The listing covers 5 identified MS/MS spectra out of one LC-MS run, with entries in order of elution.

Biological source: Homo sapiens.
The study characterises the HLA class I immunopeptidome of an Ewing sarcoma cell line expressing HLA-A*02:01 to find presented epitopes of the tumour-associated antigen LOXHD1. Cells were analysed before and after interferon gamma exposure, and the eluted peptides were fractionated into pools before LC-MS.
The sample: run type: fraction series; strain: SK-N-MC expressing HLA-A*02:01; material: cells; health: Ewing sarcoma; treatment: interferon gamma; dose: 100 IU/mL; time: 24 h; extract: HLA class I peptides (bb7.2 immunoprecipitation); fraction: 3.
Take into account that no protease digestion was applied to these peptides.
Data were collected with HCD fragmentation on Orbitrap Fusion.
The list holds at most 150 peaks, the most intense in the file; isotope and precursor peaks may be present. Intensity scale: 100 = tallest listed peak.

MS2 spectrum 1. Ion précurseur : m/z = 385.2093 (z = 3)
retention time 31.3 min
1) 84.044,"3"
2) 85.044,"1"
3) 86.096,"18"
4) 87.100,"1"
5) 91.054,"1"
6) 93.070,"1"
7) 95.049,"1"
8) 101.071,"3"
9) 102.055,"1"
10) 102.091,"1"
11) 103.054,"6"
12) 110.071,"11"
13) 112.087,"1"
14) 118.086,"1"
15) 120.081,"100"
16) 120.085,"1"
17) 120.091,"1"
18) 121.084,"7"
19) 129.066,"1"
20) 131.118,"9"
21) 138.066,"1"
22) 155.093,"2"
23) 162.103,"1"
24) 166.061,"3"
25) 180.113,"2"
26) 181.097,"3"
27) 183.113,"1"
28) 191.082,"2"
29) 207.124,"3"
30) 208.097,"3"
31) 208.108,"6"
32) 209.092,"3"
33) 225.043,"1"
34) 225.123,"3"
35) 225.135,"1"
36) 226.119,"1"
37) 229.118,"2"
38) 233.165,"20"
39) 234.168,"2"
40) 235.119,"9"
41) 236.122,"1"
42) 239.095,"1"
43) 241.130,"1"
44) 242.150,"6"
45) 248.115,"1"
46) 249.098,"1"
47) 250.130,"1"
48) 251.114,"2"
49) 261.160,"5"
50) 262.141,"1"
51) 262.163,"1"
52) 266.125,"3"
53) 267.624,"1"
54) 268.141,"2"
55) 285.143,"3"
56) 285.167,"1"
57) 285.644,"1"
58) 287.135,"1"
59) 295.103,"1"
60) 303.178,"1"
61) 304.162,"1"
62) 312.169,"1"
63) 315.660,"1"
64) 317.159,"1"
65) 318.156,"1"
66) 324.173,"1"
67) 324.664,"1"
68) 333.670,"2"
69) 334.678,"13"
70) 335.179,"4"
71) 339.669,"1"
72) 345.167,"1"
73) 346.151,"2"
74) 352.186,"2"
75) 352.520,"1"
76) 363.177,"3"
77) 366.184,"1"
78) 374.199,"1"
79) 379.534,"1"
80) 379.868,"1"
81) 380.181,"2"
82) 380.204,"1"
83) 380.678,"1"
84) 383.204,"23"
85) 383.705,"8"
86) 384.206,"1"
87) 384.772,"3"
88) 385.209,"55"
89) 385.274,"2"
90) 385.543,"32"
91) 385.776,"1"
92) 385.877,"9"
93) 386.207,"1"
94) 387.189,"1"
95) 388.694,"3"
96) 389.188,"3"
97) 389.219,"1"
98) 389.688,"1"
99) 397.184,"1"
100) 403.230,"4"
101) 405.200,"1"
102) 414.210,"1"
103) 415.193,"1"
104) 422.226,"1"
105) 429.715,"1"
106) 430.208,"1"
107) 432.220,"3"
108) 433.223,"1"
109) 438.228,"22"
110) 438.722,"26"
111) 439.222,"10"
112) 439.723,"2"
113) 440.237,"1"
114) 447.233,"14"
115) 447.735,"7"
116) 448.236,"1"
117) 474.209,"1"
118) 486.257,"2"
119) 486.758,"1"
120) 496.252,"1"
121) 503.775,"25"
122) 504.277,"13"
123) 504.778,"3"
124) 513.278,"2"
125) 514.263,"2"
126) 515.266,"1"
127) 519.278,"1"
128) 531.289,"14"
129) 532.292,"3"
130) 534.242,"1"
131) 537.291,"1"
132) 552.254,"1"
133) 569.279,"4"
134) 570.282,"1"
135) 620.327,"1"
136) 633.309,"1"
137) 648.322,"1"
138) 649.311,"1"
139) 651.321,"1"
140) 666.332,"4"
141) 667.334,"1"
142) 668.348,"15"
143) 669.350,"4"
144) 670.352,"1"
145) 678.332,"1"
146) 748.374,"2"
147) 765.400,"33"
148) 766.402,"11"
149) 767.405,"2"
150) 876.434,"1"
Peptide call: FLQPHQREV - 99%
Formula: C52H80N16O14
Calculated mass: 1152.6040 Da
Explained peaks: [(84.04, "imm E-H2O"), (86.10, "imm L/I"), (87.10, "imm L/I isotope"), (101.07, "imm Q"), (102.06, "imm E"), (110.07, "imm H"), (112.09, "imm R-NH3"), (118.09, "y1+"), (120.08, "imm F"), (121.08, "imm F isotope"), (207.12, "int PH-CO"), (226.12, "int QP"), (229.12, "y2-H2O+"), (233.17, "a2+"), (234.17, "a2+ isotope"), (235.12, "int PH"), (236.12, "int PH isotope"), (242.15, "int LQ"), (261.16, "b2+"), (262.16, "b2+ isotope"), (266.13, "int HQ"), (285.17, "int QR"), (312.17, "b5++"), (334.68, "y5++"), (335.18, "y5++ isotope"), (363.18, "int QPH"), (374.20, "y6-H2O++"), (379.53, "precursor-NH3+++"), (379.87, "precursor-NH3+++ isotope"), (380.20, "precursor-NH3+++ 2nd isotope"), (383.20, "y6++"), (383.71, "y6++ isotope"), (384.21, "y6++ 2nd isotope"), (385.21, "precursor+++"), (385.54, "precursor+++ isotope"), (385.88, "precursor+++ 2nd isotope"), (389.22, "b3+"), (403.23, "y3+"), (414.21, "int QRE"), (422.23, "int HQR"), (438.23, "y7-H2O++"), (438.72, "y7-NH3++"), (439.22, "y7-NH3++ isotope"), (439.72, "y7-NH3++ 2nd isotope"), (447.23, "y7++"), (447.74, "y7++ isotope"), (448.24, "y7++ 2nd isotope"), (503.78, "y8++"), (504.28, "y8++ isotope"), (504.78, "y8++ 2nd isotope"), (513.28, "y4-H2O+"), (514.26, "y4-NH3+"), (515.27, "y4-NH3+ isotope"), (519.28, "int PHQR"), (531.29, "y4+"), (532.29, "y4+ isotope"), (648.32, "int PHQRE"), (651.32, "y5-NH3+"), (668.35, "y5+"), (669.35, "y5+ isotope"), (670.35, "y5+ 2nd isotope"), (748.37, "y6-NH3+"), (765.40, "y6+"), (766.40, "y6+ isotope"), (767.41, "y6+ 2nd isotope"), (876.43, "y7-NH3+")]

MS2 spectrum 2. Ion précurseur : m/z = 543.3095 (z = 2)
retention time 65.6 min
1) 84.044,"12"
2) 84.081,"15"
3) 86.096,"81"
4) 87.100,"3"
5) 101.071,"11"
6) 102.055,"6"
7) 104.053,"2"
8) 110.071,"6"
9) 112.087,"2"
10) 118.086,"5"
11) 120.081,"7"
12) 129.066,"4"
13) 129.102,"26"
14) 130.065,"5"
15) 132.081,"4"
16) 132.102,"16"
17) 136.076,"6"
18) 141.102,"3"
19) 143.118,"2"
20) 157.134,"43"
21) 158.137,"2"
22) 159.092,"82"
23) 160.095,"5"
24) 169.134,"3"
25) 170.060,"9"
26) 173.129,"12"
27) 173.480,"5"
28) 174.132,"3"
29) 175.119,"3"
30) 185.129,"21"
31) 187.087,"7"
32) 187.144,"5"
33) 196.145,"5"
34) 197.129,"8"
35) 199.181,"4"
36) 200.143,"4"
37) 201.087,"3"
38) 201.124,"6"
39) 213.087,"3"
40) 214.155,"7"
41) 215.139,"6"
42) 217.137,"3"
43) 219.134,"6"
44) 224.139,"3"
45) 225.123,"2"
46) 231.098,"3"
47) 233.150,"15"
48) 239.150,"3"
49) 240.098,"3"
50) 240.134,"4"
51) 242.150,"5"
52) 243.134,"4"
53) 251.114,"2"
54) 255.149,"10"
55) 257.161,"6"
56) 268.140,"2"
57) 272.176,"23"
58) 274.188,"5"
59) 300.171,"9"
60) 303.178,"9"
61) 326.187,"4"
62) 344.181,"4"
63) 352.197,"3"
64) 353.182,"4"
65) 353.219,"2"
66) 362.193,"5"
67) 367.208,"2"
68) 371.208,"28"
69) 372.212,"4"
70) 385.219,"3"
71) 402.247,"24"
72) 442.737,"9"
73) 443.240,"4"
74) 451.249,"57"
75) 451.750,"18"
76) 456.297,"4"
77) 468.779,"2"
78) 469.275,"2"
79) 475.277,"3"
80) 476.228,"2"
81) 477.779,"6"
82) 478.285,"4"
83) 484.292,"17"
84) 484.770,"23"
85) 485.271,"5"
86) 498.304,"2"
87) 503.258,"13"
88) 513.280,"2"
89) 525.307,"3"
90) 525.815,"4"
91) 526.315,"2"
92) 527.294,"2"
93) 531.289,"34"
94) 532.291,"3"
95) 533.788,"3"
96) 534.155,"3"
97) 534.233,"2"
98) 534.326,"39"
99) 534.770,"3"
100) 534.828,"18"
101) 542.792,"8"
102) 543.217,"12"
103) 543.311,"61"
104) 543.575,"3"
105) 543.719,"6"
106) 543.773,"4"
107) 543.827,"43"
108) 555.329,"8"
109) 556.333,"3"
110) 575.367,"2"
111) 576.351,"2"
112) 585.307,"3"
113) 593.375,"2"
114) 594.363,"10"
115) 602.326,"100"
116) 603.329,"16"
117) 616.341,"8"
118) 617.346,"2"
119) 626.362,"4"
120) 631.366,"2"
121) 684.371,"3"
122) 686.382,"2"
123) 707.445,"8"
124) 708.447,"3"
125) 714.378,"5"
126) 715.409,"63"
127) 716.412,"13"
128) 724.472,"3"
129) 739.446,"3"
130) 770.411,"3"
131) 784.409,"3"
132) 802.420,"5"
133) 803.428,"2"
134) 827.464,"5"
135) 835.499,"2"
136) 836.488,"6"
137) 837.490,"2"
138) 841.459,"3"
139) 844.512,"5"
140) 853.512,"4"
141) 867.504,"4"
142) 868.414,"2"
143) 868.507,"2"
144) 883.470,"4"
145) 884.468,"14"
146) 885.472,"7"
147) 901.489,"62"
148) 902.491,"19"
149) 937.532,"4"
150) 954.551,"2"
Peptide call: AIWLAEQRV - 99%
Formula: C50H80N14O13
Calculated mass: 1084.6029 Da
Explained peaks: [(84.04, "imm E-H2O"), (86.10, "imm L/I"), (87.10, "imm L/I isotope"), (101.07, "imm Q"), (102.06, "imm E"), (112.09, "imm R-NH3"), (118.09, "y1+"), (157.13, "a2+"), (158.14, "a2+ isotope"), (159.09, "imm W"), (160.10, "imm W isotope"), (185.13, "b2+"), (201.09, "int AE"), (257.16, "y2-NH3+"), (272.18, "int IW-CO"), (274.19, "y2+"), (300.17, "int IW"), (371.21, "b3+"), (372.21, "b3+ isotope"), (385.22, "y3-NH3+"), (402.25, "y3+"), (442.74, "y7-NH3++"), (443.24, "y7-NH3++ isotope"), (451.25, "y7++"), (451.75, "y7++ isotope"), (456.30, "a4+"), (484.29, "b4+"), (484.77, "b8++"), (485.27, "b8++ isotope"), (513.28, "y4-H2O+"), (531.29, "y4+"), (532.29, "y4+ isotope"), (543.31, "precursor++"), (555.33, "b5+"), (556.33, "b5+ isotope"), (602.33, "y5+"), (603.33, "y5+ isotope"), (684.37, "b6+"), (715.41, "y6+"), (716.41, "y6+ isotope"), (884.47, "y7-NH3+"), (885.47, "y7-NH3+ isotope"), (901.49, "y7+"), (902.49, "y7+ isotope")]
Another precursor seems to contribute: QIQKIIETL (2+), giving y1+ 132.10, y2+ 233.15, b2+ 242.15, y3+ 362.19, y4+ 475.28, b4+ 498.30, b6+ 724.47, y7+ 844.51, b7+ 853.51

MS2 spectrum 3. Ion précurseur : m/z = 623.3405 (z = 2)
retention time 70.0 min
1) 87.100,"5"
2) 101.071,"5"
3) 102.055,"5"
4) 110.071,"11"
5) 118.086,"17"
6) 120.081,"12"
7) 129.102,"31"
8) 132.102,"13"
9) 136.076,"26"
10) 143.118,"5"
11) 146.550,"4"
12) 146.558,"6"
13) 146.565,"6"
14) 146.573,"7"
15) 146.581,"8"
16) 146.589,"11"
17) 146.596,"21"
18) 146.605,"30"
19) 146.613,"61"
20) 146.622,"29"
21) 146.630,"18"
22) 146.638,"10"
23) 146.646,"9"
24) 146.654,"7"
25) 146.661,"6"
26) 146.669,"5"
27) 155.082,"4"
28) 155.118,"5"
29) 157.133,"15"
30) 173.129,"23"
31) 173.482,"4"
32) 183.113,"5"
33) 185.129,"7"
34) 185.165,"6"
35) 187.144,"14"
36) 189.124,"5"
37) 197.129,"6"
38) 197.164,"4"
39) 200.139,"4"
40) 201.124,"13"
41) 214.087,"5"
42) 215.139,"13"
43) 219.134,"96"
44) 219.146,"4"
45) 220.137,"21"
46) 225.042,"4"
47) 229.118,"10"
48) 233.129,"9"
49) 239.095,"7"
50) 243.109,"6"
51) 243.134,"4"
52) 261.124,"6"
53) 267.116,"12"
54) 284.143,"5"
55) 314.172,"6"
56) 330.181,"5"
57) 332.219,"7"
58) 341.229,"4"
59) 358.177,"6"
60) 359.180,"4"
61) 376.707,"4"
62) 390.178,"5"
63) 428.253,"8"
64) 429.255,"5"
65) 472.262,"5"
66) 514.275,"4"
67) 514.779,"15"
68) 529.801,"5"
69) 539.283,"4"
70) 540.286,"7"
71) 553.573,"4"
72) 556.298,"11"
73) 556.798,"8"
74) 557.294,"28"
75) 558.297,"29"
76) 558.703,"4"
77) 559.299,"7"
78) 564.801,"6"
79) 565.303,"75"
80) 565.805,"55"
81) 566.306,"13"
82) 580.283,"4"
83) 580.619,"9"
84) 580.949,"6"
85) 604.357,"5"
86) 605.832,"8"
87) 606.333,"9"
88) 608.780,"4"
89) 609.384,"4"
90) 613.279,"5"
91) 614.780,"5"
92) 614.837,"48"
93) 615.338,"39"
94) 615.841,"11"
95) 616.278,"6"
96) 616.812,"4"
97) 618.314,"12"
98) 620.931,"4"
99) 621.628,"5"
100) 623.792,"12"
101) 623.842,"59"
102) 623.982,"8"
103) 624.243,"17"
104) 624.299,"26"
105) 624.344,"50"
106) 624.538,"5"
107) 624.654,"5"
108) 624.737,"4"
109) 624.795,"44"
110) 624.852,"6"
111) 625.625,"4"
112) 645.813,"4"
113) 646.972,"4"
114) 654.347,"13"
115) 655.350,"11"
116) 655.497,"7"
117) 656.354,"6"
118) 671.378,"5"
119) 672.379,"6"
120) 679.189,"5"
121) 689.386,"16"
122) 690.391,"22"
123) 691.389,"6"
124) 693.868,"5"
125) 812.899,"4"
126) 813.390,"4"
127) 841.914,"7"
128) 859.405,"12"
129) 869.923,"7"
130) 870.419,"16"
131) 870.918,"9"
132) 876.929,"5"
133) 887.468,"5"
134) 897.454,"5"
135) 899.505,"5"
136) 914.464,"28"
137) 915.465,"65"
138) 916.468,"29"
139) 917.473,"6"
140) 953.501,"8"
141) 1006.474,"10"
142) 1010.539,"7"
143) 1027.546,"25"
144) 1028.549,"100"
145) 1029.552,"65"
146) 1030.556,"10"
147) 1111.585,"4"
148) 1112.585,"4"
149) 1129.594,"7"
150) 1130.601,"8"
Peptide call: KALDEPPYLTV - 99%
Formula: C58H92N12O18
Calculated mass: 1244.6653 Da
Explained peaks: [(102.06, "imm E"), (118.09, "y1+"), (136.08, "imm Y"), (183.11, "b2-NH3+"), (200.14, "b2+"), (201.12, "y2-H2O+"), (219.13, "y2+"), (220.14, "y2+ isotope"), (332.22, "y3+"), (358.18, "int PPY"), (428.25, "b4+"), (429.26, "b4+ isotope"), (514.28, "b9++"), (539.28, "b5-H2O+"), (557.29, "b5+"), (564.80, "b10++"), (654.35, "b6+"), (671.38, "y6-H2O+"), (689.39, "y6+"), (914.46, "b8+"), (1027.55, "b9+")]

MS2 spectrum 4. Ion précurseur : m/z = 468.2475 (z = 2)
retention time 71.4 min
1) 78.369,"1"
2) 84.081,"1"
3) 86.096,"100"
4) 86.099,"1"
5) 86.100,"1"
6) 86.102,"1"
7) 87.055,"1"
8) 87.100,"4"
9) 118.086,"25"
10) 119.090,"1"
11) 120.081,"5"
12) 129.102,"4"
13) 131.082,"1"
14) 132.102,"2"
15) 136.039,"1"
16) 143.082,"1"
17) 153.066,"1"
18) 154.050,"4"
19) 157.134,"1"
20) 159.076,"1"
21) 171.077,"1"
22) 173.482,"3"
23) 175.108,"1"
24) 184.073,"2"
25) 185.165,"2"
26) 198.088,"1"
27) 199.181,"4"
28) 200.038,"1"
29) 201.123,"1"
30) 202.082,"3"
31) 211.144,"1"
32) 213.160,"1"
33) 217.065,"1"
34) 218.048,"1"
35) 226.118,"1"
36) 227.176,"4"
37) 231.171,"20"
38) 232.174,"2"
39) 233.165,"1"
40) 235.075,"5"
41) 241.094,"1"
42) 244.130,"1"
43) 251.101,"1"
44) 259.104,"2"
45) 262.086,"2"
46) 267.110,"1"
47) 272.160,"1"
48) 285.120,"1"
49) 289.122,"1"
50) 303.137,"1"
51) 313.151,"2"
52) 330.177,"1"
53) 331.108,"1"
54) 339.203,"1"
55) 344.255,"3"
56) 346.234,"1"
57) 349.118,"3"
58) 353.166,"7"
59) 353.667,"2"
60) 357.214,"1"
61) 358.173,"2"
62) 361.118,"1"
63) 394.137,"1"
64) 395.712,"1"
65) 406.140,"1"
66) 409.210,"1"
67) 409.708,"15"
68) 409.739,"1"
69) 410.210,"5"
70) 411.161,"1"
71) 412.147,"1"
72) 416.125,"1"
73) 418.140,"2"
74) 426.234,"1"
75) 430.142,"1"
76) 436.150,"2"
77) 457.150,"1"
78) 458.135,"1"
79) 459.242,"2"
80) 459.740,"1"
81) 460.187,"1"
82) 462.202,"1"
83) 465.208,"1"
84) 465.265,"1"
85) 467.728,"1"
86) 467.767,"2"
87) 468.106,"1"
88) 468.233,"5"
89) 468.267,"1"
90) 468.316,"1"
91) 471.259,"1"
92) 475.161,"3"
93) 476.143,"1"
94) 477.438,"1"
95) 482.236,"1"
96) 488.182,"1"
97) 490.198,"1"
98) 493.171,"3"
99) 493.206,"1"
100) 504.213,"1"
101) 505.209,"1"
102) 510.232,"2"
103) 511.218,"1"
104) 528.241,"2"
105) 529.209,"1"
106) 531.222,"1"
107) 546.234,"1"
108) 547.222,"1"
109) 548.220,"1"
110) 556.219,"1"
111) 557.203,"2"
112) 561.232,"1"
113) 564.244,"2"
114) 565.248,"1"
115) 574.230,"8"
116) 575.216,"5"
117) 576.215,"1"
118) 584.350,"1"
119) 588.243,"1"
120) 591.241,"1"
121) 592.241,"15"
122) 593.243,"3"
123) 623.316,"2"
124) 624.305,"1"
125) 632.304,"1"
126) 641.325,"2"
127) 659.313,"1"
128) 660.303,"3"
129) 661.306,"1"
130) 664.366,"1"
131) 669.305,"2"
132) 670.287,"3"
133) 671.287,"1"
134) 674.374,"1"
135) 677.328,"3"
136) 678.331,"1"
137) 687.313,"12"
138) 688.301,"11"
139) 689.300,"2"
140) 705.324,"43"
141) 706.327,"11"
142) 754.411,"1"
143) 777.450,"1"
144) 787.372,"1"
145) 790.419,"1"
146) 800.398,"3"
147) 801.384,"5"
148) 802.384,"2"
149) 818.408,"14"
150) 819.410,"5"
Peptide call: SM(+15.99)NSGVLLV - 99%
Formula: C39H70N10O14S
Calculated mass: 934.4794 Da
Explained peaks: [(86.10, "imm L/I"), (87.06, "imm N"), (118.09, "y1+"), (119.09, "y1+ isotope"), (171.08, "b2-CH4SO+"), (184.07, "int NS-H2O"), (199.18, "int LL-CO"), (202.08, "int NS"), (213.16, "y2-H2O+"), (217.07, "b2-H2O+"), (226.12, "int SGV-H2O"), (227.18, "int LL"), (231.17, "y2+"), (232.17, "y2+ isotope"), (235.08, "b2+"), (241.09, "int NSG-H2O"), (244.13, "int SGV"), (259.10, "int NSG"), (262.09, "int M(+15.99)N"), (285.12, "b3-CH4SO+"), (331.11, "b3-H2O+"), (344.26, "y3+"), (349.12, "b3+"), (357.21, "int SGVL"), (358.17, "int NSGV"), (406.14, "int M(+15.99)NSG"), (418.14, "b4-H2O+"), (436.15, "b4+"), (459.24, "precursor-H2O++"), (459.74, "precursor-H2O++ isotope"), (475.16, "b5-H2O+"), (476.14, "b5-NH3+"), (493.17, "b5+"), (528.24, "b6-CH4SO+"), (564.24, "a6+"), (565.25, "a6+ isotope"), (574.23, "b6-H2O+"), (575.22, "b6-NH3+"), (576.22, "b6-NH3+ isotope"), (592.24, "b6+"), (593.24, "b6+ isotope"), (641.33, "b7-CH4SO+"), (677.33, "a7+"), (678.33, "a7+ isotope"), (687.31, "b7-H2O+"), (688.30, "b7-NH3+"), (689.30, "b7-NH3+ isotope"), (705.32, "b7+"), (706.33, "b7+ isotope"), (754.41, "b8-CH4SO+"), (790.42, "a8+"), (800.40, "b8-H2O+"), (801.38, "b8-NH3+"), (802.38, "b8-NH3+ isotope"), (818.41, "b8+"), (819.41, "b8+ isotope")]

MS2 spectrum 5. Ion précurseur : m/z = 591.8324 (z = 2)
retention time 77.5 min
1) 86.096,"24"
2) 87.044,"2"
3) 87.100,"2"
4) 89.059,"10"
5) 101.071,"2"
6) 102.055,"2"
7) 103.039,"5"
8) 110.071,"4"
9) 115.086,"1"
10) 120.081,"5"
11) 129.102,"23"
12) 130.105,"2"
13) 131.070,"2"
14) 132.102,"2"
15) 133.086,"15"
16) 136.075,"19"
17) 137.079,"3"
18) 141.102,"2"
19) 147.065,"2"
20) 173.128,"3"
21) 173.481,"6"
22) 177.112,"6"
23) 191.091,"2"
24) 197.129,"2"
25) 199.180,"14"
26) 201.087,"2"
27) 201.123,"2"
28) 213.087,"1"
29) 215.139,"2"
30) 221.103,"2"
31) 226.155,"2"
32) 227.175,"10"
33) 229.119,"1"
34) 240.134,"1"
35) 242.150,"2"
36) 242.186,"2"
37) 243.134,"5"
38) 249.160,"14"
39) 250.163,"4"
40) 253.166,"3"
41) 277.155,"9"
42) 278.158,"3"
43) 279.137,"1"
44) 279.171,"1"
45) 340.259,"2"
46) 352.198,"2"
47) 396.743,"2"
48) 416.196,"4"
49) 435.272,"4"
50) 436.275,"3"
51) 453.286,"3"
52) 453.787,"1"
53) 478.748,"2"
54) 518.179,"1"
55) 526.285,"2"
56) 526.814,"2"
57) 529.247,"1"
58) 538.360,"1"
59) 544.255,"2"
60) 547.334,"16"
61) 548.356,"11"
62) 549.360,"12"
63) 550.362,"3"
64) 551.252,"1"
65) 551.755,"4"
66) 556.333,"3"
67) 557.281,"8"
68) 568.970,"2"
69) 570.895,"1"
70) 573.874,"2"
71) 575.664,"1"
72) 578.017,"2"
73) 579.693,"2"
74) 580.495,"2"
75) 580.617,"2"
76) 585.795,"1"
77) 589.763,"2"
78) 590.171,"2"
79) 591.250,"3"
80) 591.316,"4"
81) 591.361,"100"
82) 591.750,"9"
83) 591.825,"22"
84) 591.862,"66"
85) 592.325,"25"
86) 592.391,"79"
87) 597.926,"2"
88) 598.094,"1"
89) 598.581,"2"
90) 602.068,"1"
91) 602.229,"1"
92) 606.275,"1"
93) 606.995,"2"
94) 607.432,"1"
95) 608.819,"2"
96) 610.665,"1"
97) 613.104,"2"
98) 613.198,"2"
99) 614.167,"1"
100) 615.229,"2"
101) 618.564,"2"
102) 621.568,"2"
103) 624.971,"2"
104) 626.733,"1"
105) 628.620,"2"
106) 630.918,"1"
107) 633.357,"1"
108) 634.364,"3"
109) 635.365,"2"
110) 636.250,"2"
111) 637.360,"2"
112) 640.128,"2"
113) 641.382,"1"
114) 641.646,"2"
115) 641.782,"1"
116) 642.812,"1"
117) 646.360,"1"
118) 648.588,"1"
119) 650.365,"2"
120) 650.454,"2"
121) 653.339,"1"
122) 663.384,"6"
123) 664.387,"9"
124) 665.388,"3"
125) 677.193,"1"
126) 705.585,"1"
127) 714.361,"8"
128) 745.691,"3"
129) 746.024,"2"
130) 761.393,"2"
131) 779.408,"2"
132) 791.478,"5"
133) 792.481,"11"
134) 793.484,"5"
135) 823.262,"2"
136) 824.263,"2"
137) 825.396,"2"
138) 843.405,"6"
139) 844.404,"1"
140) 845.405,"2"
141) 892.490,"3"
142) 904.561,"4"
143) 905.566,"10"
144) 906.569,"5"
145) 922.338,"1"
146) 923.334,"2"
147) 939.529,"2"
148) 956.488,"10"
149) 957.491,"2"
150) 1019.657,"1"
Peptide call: LLLEGLQHM(+15.99)L - 99%
Formula: C53H91N13O15S
Calculated mass: 1181.6478 Da
Explained peaks: [(86.10, "imm L/I"), (87.10, "imm L/I isotope"), (101.07, "imm Q"), (102.06, "imm E"), (110.07, "imm H"), (132.10, "y1+"), (199.18, "a2+"), (215.14, "y2-CH4SO+"), (227.18, "b2+"), (279.14, "y2+"), (340.26, "b3+"), (352.20, "y3-CH4SO+"), (416.20, "y3+"), (478.75, "y8++"), (526.29, "b9++"), (544.26, "y4+"), (650.37, "y6-CH4SO+"), (714.36, "y6+"), (779.41, "y7-CH4SO+"), (825.40, "y7-H2O+"), (843.41, "y7+"), (844.40, "y7+ isotope"), (892.49, "y8-CH4SO+"), (956.49, "y8+"), (957.49, "y8+ isotope")]
Another precursor seems to contribute: YLIKDIRFL (2+), giving b2+ 277.16, y2+ 279.17, y3+ 435.27, y4+ 548.36, b5+ 633.36, y5+ 663.38, y6+ 791.48, y7+ 904.56